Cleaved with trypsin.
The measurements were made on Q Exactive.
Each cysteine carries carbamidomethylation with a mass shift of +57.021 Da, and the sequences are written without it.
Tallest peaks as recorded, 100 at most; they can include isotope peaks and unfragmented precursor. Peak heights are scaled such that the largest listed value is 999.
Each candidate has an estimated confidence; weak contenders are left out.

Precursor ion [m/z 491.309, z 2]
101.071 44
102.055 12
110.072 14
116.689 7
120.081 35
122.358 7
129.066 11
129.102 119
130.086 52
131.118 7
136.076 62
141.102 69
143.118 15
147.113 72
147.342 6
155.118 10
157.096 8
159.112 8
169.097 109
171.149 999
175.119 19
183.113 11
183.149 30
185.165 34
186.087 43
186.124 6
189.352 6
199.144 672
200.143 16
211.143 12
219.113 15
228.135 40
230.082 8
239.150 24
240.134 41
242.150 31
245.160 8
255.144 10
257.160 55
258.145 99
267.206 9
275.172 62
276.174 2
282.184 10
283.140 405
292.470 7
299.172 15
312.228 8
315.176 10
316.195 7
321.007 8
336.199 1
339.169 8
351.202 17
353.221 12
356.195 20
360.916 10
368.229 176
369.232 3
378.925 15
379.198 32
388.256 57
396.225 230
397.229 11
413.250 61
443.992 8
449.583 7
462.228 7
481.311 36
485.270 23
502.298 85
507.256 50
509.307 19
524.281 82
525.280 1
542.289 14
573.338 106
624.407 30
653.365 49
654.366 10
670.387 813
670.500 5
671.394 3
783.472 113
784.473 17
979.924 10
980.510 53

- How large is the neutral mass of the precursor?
  980.603 Da [(m/z − 1.00728) × 2].

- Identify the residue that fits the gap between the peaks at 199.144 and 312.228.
  Difference 113.084, in line with leucine or isoleucine (L/I) (residue mass 113.084).

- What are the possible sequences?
  VVLPANLQK 99%

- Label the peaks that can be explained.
  171.149 = a2, 670.387 = y6, 199.144 = b2, 283.140 = int PAN, 396.225 = int LPAN, 129.102 = y1-H2O, 783.472 = y7, 169.097 = int PA, 573.338 = y5, 258.145 = y2-NH3, 502.298 = y4, 524.281 = int PANLQ, 147.113 = y1, 141.102 = int PA-CO, 275.172 = y2, 388.256 = y3, 257.160 = y2-H2O, 130.086 = y1-NH3, 653.365 = y6-NH3, 101.071 = imm(Q), 186.087 = int AN, 228.135 = int NL, 242.150 = int LQ, 183.149 = int LP-CO, 485.270 = y4-NH3, 356.195 = int NLQ, 784.473 = y7 iso1, 299.172 = int ANL, 211.143 = int LP, 397.229 = int LPAN iso1, 654.366 = y6-NH3 iso1, 282.184 = int LPA, 312.228 = b3, 671.394 = y6 iso1, 276.174 = y2 iso1, 525.280 = int PANLQ iso1

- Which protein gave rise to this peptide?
  Leucine-rich repeat domain-containing protein (FUT82_14600, A0AAE6IW83, Treponema phagedenis), residues 221 to 229 (shared; other genes: 1).

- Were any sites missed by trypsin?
  It has none.